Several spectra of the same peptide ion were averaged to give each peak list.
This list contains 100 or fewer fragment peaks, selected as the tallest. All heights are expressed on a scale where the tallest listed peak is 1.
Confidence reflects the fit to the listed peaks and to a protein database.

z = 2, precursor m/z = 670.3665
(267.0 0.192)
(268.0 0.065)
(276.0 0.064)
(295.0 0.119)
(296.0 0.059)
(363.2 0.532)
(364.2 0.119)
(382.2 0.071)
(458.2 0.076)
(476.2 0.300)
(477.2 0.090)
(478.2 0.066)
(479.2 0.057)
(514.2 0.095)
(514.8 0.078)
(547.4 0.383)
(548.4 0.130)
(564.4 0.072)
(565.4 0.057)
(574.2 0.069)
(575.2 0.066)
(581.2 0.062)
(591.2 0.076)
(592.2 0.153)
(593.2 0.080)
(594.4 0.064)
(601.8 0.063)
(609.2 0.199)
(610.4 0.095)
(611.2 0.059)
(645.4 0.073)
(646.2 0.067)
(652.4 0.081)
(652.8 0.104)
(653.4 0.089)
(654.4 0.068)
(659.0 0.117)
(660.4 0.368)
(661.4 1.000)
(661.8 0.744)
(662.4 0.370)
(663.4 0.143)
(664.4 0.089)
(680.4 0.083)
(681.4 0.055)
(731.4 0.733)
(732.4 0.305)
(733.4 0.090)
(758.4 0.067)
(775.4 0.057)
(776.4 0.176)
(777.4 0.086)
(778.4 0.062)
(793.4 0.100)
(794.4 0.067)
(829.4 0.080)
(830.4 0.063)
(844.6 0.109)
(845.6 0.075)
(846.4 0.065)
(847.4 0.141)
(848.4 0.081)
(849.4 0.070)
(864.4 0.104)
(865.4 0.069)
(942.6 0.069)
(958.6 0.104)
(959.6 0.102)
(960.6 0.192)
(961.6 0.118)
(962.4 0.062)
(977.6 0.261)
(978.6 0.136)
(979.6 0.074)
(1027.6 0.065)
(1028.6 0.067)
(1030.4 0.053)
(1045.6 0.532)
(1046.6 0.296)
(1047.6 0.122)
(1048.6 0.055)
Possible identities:
1) FFSNLALALSEK (99%)
Mods: none | Theoretical neutral mass: 1338.7184 Da
Annotated peaks: {"363.2": "y3", "382.2": "b3", "458.2": "y4-H2O", "476.2": "y4", "477.2": "y4 isotope", "547.4": "y5", "548.4": "y5 isotope", "591.2": "b5-H2O", "592.2": "b5-NH3", "609.2": "b5", "652.4": "a6", "660.4": "y6", "661.4": "parent-H2O++", "680.4": "b6", "731.4": "y7", "732.4": "y7 isotope", "775.4": "b7-H2O", "776.4": "b7-NH3", "777.4": "b7-NH3 isotope", "793.4": "b7", "844.6": "y8", "845.6": "y8 isotope", "847.4": "b8-NH3", "848.4": "b8-NH3 isotope", "864.4": "b8", "865.4": "b8 isotope", "958.6": "y9", "960.6": "b9-NH3", "961.6": "b9-NH3 isotope", "977.6": "b9", "978.6": "b9 isotope", "1027.6": "y10-H2O", "1028.6": "y10-NH3", "1045.6": "y10"}

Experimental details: The sample is from Danio rerio. Dissociation method: CID. Fragments were measured at unit resolution, so match them within 0.5 m/z.